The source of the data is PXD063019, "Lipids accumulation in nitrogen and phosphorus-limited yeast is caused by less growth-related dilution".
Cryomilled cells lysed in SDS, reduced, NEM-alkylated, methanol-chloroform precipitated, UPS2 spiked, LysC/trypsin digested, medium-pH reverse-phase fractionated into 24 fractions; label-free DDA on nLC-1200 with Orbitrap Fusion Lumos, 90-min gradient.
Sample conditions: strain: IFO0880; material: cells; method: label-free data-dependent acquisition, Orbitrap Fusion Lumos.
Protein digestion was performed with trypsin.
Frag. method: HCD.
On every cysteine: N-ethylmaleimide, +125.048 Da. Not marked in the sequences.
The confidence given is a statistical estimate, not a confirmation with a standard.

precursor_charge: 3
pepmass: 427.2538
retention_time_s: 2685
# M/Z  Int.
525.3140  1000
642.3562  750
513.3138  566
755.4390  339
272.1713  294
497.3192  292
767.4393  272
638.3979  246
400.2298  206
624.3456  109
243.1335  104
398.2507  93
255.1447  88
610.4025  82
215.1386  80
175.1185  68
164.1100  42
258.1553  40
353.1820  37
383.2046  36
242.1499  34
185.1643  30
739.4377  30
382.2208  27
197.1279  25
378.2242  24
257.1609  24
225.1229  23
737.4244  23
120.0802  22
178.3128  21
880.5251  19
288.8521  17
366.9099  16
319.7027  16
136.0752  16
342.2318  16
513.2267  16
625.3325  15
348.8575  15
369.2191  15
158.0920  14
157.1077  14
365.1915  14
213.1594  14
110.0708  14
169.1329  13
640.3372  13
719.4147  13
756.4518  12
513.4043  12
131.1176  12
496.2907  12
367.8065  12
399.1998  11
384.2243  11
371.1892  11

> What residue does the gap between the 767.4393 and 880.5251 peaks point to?
Spacing 113.0858 -> leucine or isoleucine (L/I), residue mass 113.0841.

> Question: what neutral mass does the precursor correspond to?
1278.740 Da; that is (m/z − 1.00728) times 3.

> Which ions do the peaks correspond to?
525.31: b5, 642.36: y5, 513.31: y4, 755.44: y6, 272.17: y2, 497.32: a5, 767.44: b7, 638.40: b6, 400.23: y3, 624.35: y5-H2O, 243.13: int(LE), 255.14: y2-NH3, 610.40: a6, 215.14: int(LE-CO), 175.12: y1, 258.16: b2, 353.18: int(ELQ-H2O), 383.20: y3-NH3, 242.15: int(LQ), 185.16: int(VL-CO), 382.22: y3-H2O, 378.22: y6^2, 257.16: y4^2, 225.12: int(LE-H2O), 737.42: y6-H2O, 880.53: b8, 319.70: b6^2, 625.33: y5-NH3, 369.22: y6-H2O^2, 158.09: y1-NH3, 157.11: y1-H2O, 213.16: int(VL), 496.29: y4-NH3, 384.22: b7^2, 371.19: int(ELQ)

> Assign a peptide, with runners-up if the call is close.
* RTPAVLELQPR (prob. 99%)